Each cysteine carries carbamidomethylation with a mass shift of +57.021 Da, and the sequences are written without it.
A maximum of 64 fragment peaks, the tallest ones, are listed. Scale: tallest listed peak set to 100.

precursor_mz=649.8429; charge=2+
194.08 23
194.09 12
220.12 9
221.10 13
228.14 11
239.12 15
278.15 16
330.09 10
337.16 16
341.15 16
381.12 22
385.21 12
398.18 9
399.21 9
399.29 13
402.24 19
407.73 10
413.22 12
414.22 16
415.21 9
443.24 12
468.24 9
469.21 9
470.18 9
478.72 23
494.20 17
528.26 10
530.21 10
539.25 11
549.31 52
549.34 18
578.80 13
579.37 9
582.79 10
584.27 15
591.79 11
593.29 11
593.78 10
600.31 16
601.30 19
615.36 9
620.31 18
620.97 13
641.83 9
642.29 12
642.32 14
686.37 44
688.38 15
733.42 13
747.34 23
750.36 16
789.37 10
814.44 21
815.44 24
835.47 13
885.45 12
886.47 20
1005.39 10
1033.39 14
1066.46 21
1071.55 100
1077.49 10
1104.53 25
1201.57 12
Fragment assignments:
402.24	y3
549.31	y4
686.37	y5
814.44	y6
885.45	y7
443.24	y7++
1071.55	y8
600.31	y9++
228.14	b2
414.22	b3
750.36	b6
385.21	y3-NH3
399.21	y6-NH3++
591.79	y9-NH3++
337.16	int(AQH)
Likeliest peptide: VQWAQHFINR
How sure: high, 99%
Next best: none
PTMs: none
Molecular formula: C60H87N19O14
Monoisotopic mass: 1297.6680 Da
Mass error: +2.5 ppm
Matched intensity: 35%
Order not shown by the fragments: I8-R10

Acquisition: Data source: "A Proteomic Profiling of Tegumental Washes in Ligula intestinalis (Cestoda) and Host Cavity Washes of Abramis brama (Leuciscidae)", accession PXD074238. The study characterises the host–parasite interface between Ligula intestinalis plerocercoids and their fish host, the common bream. Proteomes of tegumental washes from the parasite surface and of body cavity washes from infected and uninfected bream were compared, with each sample run in duplicate. Peptides were produced with trypsin as the protease. Data were collected on timsTOF Pro.